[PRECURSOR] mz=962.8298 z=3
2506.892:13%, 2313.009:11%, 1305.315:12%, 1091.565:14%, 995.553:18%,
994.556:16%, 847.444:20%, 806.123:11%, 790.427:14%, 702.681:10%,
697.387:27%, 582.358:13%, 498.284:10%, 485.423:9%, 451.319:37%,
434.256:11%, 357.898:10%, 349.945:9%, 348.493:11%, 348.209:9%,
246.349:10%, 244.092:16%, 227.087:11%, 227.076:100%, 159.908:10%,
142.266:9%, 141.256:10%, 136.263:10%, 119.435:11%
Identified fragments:
* 451.319 = y1 +K[TMTpro]
* 582.358 = y2 +M
* 697.387 = y3 +D
* 994.556 = y6 +PSL
* 434.256 = b1 +[TMTpro]-E
* 790.427 = b4 +ELN
* 847.444 = b5 +G
* 1091.565 = b7 +PF
* 995.553 = y6+i
Sequence: [TMTpro]-EELNGPFLNQTETDPSLDMK[TMTpro] (strong)
Molecular formula: C113[13C]14H202N26[15N]4O43S
Calculated monoisotopic mass: 2885.4614 Da
Precursor error: +2.1 ppm
Bond coverage: 8 of 19
Species: Rattus norvegicus
Measured neutral mass: 2885.468 Da

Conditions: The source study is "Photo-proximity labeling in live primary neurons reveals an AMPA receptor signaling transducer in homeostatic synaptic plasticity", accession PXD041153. Species of origin: Rattus norvegicus. Photo-proximity labeling with antibody-conjugated flavin photocatalysts was used in live primary rat neurons to biotinylate and recover proteins near the GluA1 subunit of AMPA receptors. Enriched proteins were quantified by TMT multiplexed proteomics to find interactors, leading to a calcium sensor involved in homeostatic plasticity. Recorded for this sample: material: primary neurons. Digestion of the proteins employed trypsin. For these measurements the instrument was Orbitrap Exploris 480. Fragment m/z values are singly charged equivalents where a charge could be assigned, and as recorded otherwise.